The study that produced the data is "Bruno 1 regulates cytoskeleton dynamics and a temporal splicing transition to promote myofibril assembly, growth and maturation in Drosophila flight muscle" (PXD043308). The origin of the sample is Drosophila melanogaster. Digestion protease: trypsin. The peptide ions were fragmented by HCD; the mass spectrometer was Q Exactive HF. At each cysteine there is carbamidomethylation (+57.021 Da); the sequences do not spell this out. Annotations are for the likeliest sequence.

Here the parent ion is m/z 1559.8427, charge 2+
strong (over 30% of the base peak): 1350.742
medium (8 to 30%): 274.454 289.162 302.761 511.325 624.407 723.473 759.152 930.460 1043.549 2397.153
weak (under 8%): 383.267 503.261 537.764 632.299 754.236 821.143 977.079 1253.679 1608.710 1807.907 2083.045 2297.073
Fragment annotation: {"y_2 +NR": 289.162, "y_4 +VD": 503.261, "y_5 +E": 632.299, "y_8 +NAL": 930.460, "y_9 +L": 1043.549, "y_11 +PI": 1253.679, "y_12 +P": 1350.742, "y_16": 1807.907, "y_18 +QF": 2083.045, "b_4": 383.267, "b_7 +IGA": 624.407, "b_8 +V": 723.473}
Interpretation: IVAVIGAVVDVQFDDNLPPILNALEVDNR, probability 0.90
Modified residues: none; Monoisotopic mass: 3117.6710 Da; Error: -0.1 ppm; Intensity explained: 69%; Bonds covered: 12 of 28; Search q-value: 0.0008